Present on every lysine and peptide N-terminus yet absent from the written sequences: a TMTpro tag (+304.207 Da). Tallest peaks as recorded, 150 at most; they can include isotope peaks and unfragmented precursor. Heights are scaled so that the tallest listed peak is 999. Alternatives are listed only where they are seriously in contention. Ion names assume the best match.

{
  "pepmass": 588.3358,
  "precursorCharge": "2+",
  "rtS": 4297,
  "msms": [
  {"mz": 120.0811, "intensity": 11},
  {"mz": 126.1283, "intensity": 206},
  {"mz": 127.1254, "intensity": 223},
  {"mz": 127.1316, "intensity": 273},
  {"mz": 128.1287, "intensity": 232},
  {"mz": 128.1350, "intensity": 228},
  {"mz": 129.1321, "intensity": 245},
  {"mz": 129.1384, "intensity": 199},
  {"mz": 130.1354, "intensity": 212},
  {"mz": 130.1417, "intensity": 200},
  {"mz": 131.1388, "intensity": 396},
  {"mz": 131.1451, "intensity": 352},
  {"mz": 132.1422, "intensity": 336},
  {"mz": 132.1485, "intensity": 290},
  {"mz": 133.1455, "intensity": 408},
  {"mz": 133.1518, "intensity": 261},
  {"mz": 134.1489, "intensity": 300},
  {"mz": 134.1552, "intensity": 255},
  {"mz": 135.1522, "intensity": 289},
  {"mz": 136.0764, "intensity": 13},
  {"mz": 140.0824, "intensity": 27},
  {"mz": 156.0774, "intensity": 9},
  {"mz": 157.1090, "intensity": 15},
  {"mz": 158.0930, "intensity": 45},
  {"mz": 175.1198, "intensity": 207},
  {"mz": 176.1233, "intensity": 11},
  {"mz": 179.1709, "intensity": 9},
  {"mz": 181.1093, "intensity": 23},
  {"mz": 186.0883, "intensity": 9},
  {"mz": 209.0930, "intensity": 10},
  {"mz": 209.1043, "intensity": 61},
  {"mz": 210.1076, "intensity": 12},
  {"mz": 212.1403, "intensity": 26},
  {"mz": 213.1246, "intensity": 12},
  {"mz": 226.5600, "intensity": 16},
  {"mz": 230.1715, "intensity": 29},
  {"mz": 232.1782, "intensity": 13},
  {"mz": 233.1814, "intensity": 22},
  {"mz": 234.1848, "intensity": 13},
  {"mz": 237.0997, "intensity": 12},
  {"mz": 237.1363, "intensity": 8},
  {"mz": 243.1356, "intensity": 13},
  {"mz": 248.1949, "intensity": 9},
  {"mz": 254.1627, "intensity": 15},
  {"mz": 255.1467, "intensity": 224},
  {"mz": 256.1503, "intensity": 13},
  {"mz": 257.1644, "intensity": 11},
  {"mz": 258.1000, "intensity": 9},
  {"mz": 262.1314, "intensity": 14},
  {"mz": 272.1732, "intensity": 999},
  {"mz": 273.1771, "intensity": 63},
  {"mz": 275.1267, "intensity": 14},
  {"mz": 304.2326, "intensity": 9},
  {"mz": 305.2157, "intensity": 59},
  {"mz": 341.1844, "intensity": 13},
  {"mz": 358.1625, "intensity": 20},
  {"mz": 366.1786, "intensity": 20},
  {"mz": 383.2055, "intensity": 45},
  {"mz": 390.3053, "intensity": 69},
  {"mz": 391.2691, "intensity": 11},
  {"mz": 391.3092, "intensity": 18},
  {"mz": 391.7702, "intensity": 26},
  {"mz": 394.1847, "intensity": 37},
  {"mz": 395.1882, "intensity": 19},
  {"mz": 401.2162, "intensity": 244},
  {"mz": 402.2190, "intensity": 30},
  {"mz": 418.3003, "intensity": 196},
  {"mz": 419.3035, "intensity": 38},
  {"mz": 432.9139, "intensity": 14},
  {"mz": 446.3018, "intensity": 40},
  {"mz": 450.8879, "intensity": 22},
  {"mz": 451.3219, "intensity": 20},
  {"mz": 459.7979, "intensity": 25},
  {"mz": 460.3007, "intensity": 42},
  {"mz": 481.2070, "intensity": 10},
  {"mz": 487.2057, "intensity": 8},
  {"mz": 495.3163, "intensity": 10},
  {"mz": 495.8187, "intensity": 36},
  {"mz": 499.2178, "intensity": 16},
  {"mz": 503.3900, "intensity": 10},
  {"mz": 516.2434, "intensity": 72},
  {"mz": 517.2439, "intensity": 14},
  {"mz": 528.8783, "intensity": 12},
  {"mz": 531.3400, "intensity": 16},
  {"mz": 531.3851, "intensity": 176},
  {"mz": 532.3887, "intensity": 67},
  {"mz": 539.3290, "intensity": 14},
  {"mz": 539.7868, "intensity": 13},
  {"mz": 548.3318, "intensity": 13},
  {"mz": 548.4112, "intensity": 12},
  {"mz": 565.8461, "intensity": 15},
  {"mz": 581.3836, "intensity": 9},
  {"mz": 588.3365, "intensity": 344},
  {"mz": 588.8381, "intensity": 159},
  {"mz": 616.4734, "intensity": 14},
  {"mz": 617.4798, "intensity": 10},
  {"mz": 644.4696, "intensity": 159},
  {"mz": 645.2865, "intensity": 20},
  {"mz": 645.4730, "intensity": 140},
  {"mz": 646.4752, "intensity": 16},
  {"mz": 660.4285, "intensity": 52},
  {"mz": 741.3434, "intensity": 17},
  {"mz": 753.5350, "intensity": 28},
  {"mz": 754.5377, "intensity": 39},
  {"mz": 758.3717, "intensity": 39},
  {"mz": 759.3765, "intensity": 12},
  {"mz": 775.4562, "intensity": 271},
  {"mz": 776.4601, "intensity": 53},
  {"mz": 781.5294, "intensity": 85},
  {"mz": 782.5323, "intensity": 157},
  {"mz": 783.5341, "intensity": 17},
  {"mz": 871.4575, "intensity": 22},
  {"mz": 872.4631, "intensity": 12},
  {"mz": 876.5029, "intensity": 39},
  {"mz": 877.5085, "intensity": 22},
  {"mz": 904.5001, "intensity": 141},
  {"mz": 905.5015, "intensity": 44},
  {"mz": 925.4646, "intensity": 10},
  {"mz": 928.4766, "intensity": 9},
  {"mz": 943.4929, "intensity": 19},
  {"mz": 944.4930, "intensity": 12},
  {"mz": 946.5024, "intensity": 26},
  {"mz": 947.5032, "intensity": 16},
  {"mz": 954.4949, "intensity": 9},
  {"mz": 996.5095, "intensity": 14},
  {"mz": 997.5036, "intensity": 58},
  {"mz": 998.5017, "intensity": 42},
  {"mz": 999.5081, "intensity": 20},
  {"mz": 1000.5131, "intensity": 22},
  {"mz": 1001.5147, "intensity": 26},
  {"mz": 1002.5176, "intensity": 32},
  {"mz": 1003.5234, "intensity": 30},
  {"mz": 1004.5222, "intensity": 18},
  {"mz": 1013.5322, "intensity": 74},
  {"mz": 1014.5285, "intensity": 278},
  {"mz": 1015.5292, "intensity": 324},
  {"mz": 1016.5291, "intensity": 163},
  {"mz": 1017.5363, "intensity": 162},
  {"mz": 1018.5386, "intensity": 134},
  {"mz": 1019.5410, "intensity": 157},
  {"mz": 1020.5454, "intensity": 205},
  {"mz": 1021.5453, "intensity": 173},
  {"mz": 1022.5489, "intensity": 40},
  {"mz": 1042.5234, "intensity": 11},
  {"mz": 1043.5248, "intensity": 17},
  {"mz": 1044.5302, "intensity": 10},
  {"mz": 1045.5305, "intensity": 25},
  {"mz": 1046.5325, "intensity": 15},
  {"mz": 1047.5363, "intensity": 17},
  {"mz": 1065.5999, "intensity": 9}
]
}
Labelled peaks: 175.12 -> y1, 272.17 -> y2, 401.22 -> y3, 516.24 -> y4, 645.29 -> y5, 758.37 -> y6, 418.30 -> b1, 531.39 -> b2, 660.43 -> b3, 775.46 -> b4, 904.50 -> b5, 157.11 -> y1-H2O, 158.09 -> y1-NH3, 254.16 -> y2-H2O, 255.15 -> y2-NH3, 383.21 -> y3-H2O, 499.22 -> y4-NH3, 741.34 -> y6-NH3, 390.31 -> a1, 503.39 -> a2, 876.50 -> a5, 588.34 -> precursor(2+), 243.14 -> int. LE, 358.16 -> int. LED, 487.21 -> int. LEDE, 305.22 -> whole tag, 126.13 -> reporter, 127.13 -> reporter, 127.13 -> reporter, 128.13 -> reporter, 128.14 -> reporter, 129.13 -> reporter, 129.14 -> reporter, 130.14 -> reporter, 130.14 -> reporter, 131.14 -> reporter, 131.15 -> reporter, 132.14 -> reporter, 132.15 -> reporter, 133.15 -> reporter, 133.15 -> reporter, 134.15 -> reporter, 134.16 -> reporter, 135.15 -> reporter, 176.12 -> y1 13C, 256.15 -> y2-NH3 13C, 273.18 -> y2 13C, 391.31 -> a1 13C, 402.22 -> y3 13C, 419.30 -> b1 13C, 517.24 -> y4 13C, 532.39 -> b2 13C, 588.84 -> precursor(2+) 13C, 759.38 -> y6 13C, 776.46 -> b4 13C, 877.51 -> a5 13C, 905.50 -> b5 13C
Top hit: LLEDEPR
Assignment confidence: 0.99
Molecular formula: C45[13C]7H87N11[15N]2O17
Theoretical neutral mass: 1174.6518 Da
Mass error: +4.4 ppm
Precursor neutral mass: 1174.657 Da

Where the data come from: The sample comes from Mus musculus. The study examines how protein solubility changes in the mouse hippocampus during aging, profiling soluble and insoluble protein fractions. Samples from different ages and fractions were labelled with 18-plex TMT, pooled, and fractionated by basic pH reverse phase chromatography, so each run holds all conditions. Hippocampal tissue fractions run on short gels, in-gel trypsin digestion, TMT18-plex labelling, pooled, basic pH RP fractionation, nano C18 90 min gradient LC-MS/MS on Orbitrap Exploris 480, data-dependent HCD. The sample: run type: fraction series; material: hippocampus; fraction: 27. Proteins were proteolysed with trypsin. Instrument = Orbitrap Exploris 480; fragmentation = HCD.